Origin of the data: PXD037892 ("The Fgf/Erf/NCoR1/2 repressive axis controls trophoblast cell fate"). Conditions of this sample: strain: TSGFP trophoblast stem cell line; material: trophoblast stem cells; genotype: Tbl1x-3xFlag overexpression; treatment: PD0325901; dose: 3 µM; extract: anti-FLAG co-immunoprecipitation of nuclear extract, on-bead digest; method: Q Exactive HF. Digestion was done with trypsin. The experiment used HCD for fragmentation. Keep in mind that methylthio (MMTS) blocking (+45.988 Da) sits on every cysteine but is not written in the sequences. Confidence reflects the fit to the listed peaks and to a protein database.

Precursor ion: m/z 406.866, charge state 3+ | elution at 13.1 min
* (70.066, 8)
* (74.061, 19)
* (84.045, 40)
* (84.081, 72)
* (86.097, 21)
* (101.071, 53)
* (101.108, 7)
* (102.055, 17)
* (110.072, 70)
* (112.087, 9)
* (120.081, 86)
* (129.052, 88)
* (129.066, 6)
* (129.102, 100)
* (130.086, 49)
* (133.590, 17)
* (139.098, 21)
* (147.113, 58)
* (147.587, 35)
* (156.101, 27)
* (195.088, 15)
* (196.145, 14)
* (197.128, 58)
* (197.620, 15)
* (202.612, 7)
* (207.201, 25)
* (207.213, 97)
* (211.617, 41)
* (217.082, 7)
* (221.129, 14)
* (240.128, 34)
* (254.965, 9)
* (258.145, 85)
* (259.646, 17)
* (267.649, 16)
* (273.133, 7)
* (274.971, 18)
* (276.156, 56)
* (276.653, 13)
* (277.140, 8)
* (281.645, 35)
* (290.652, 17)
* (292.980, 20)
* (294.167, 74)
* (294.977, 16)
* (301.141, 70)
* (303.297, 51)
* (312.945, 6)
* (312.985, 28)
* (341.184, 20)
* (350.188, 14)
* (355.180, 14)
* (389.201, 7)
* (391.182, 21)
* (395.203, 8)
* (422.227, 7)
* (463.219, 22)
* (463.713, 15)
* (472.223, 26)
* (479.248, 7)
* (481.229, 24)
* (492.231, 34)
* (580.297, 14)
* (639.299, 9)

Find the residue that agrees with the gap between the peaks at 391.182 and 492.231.
The interval measures 101.049 and matches threonine (T), residue mass 101.048.

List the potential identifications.
RHQGTFTDEK, probability 0.99

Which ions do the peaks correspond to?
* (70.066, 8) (unknown)
* (74.061, 19) (y1^2+)
* (84.045, 40) (imm. E-H2O)
* (84.081, 72) (imm. K-NH3)
* (86.097, 21) (unknown)
* (101.071, 53) (imm. Q)
* (101.108, 7) (imm. K)
* (102.055, 17) (imm. E)
* (110.072, 70) (imm. H)
* (112.087, 9) (imm. R-NH3)
* (120.081, 86) (imm. F)
* (129.052, 88) (unknown)
* (129.066, 6) (unknown)
* (129.102, 100) (y1-H2O)
* (130.086, 49) (y1-NH3)
* (133.590, 17) (unknown)
* (139.098, 21) (unknown)
* (147.113, 58) (y1)
* (147.587, 35) (b2^2+)
* (156.101, 27) (unknown)
* (195.088, 15) (unknown)
* (196.145, 14) (unknown)
* (197.128, 58) (unknown)
* (197.620, 15) (unknown)
* (202.612, 7) (b3-H2O^2+)
* (207.201, 25) (unknown)
* (207.213, 97) (unknown)
* (211.617, 41) (b3^2+)
* (217.082, 7) (internal TD)
* (221.129, 14) (unknown)
* (240.128, 34) (b4^2+)
* (254.965, 9) (unknown)
* (258.145, 85) (y2-H2O)
* (259.646, 17) (unknown)
* (267.649, 16) (unknown)
* (273.133, 7) (unknown)
* (274.971, 18) (unknown)
* (276.156, 56) (y2)
* (276.653, 13) (unknown)
* (277.140, 8) (b2-NH3)
* (281.645, 35) (b5-H2O^2+)
* (290.652, 17) (b5^2+)
* (292.980, 20) (unknown)
* (294.167, 74) (b2)
* (294.977, 16) (unknown)
* (301.141, 70) (unknown)
* (303.297, 51) (unknown)
* (312.945, 6) (unknown)
* (312.985, 28) (unknown)
* (341.184, 20) (unknown)
* (350.188, 14) (unknown)
* (355.180, 14) (b6-H2O^2+)
* (389.201, 7) (unknown)
* (391.182, 21) (y3)
* (395.203, 8) (unknown)
* (422.227, 7) (b3)
* (463.219, 22) (y8^2+)
* (463.713, 15) (b8-NH3^2+)
* (472.223, 26) (b8^2+)
* (479.248, 7) (b4)
* (481.229, 24) (unknown)
* (492.231, 34) (y4)
* (580.297, 14) (b5)
* (639.299, 9) (y5)

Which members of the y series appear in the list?
y1, y2, y3, y4, y5 and y8.

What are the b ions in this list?
b2, b3, b4, b5 and b8.

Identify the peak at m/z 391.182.
The ion y3 gives the peak at m/z 391.182; it corresponds to the last 3 residues (DEK), charge 1+.

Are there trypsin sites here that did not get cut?
n = 1; after R1.